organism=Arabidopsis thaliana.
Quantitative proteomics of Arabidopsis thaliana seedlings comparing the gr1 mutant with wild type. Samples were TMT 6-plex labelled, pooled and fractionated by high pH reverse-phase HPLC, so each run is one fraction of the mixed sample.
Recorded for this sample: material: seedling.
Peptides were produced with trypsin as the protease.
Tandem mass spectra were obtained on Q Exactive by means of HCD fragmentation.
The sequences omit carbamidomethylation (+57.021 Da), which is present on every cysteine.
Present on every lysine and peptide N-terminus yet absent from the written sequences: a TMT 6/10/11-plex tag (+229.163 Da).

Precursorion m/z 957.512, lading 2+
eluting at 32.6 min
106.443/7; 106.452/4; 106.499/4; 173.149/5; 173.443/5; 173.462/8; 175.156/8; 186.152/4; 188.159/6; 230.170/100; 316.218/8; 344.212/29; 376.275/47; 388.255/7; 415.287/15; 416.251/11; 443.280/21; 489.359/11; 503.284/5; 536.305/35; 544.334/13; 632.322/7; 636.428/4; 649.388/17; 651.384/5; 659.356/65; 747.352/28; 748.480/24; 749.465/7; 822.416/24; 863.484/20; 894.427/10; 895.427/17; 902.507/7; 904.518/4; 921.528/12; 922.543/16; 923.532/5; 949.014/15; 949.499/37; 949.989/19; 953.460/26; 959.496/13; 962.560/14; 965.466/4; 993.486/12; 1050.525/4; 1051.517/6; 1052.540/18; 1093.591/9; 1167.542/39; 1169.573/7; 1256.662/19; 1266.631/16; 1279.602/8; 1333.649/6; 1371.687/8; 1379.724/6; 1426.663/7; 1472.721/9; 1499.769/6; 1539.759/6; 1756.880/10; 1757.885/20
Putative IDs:
* WSEDFVGNNFIK (very strong)
Mods: only the fixed ones
Formula: C84[13C]8H134N18[15N]2O24
Backbone bonds with an ion: 10 of 11
Observed mass: 1913.009 Da
Order taken from the database: none
Interpreted peaks: y_1 = 376.275; y_2 = 489.359; y_3 = 636.428; y_6 = 921.528; b_1 = 416.251; b_2 = 503.284; b_3 = 632.322; b_4 = 747.352; b_5 = 894.427; b_6 = 993.486; b_7 = 1050.525; y_6-NH3 = 904.518; a_1 = 388.255; precursor-NH3++ = 949.014; whole tag = 230.170